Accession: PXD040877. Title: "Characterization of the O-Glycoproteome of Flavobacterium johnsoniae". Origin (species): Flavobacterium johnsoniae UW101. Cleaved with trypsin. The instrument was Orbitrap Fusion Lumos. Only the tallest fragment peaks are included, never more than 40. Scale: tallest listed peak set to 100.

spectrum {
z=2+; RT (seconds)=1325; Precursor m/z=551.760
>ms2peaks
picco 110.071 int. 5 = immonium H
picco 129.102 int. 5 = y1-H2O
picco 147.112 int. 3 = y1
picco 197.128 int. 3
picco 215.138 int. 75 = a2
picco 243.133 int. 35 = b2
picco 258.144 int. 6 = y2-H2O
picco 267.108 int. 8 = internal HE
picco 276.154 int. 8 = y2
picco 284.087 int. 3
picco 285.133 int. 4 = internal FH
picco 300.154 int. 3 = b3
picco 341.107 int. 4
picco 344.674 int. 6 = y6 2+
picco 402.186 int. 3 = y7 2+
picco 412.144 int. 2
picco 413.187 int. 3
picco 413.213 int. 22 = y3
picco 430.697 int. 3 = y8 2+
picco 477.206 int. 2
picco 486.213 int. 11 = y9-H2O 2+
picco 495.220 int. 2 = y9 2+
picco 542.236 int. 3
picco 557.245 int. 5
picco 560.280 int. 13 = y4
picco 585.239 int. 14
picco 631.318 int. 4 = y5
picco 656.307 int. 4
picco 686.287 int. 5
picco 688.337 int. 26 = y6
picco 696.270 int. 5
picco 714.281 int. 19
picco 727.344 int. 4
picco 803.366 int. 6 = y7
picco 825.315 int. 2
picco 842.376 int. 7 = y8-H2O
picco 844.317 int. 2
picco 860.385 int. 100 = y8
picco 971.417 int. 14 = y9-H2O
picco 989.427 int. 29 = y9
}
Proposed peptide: LEGDGAFHEK
Conf.: secure, 99%
Mods: none | Chemical formula: C48H71N13O17 | Explained intensity: 83% | Cleavages seen: 9 of 9 | Source protein: DEAD/DEAH box helicase domain protein (Fjoh_2452, A5FH33) | Taxon: Flavobacterium johnsoniae | Neutral mass: 1101.505 Da | Stretches of unproven order: none